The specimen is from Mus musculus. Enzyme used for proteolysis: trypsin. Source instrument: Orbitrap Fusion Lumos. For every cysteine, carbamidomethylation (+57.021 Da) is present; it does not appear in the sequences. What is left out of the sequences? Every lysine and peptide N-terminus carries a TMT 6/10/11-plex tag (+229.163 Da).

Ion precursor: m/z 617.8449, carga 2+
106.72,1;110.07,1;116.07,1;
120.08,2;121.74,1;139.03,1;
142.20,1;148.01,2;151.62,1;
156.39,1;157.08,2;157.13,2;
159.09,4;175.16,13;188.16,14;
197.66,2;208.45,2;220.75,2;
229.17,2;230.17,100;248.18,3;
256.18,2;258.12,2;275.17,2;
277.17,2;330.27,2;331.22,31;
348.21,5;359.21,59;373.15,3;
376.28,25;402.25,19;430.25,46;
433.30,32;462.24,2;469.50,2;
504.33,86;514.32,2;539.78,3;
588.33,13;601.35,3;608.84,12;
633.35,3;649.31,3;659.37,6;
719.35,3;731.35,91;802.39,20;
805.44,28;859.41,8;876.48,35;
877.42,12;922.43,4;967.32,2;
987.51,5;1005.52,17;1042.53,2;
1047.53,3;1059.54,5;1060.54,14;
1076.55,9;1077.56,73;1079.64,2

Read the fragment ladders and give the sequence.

The precursor, m/z 617.8449 with charge state 2+, has neutral mass 1233.675 Da.

y ladder from the C-terminus, baseline water + proton = 19.018:
y1 376.28: +357.26 = K(+229.16)
y2 433.30: +57.02 = G
y3 504.33: +71.03 = A
y5 805.44: +301.11 = possibly D + W
y6 876.48: +71.04 = A
Delta mass, final y ion to intact peptide (MH+): 358.20 = E with the terminal +229.16

b ions, from the N-terminus, starting at a proton (1.007):
b1 359.21: +358.20 = E with the terminal +229.16
b2 430.25: +71.04 = A
b4 731.35: +301.10 = possibly D + W
b5 802.39: +71.04 = A
b6 859.41: +57.02 = G
The gap from the last b ion to the whole peptide (MH+, less water) is 357.26, which corresponds to K(+229.16)

From these steps alone: EA<301.10>AGK.

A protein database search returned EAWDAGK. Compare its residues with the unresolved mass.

301.10 = WD (calculated 301.106)
Peptide mass: 1233.676 Da (calculated).

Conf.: high
Marked peaks: imm W 159.09, whole tag 230.17, AW internal 258.12, a1 331.22, b1 359.21, AWD internal 373.15, y1 376.28, a2 402.25, b2 430.25, y2 433.30, y3 504.33, a3 588.33, y4-H2O 601.35, prec-H2O^2+ 608.84, b4 731.35, b5 802.39, y5 805.44, b6 859.41, y6 876.48